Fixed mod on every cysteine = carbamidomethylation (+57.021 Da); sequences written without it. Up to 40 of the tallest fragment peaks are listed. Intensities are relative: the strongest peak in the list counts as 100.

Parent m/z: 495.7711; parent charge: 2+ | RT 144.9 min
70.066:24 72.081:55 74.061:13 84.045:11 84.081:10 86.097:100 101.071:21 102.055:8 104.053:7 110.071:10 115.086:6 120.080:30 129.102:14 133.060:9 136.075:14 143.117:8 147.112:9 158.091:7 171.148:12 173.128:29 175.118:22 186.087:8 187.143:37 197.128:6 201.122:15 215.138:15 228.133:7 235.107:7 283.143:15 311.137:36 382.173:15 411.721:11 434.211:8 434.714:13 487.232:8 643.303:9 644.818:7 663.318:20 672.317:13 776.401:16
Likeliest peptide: LTINWTSR (0.45)
Neutral mass: 989.528 Da
Peak labels:
y1 175.118
y5 663.318
y6 776.401
b2 215.138
y1-NH3 158.091
b2-H2O 197.128
a2 187.143
T immonium 74.061
L/I immonium 86.097

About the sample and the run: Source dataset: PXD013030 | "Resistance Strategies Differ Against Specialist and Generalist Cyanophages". The sample: organism: Synechococcus; treatment: cyanophage infection. Peptides were generated by digestion with trypsin. Instrument and fragmentation method: Q Exactive, HCD.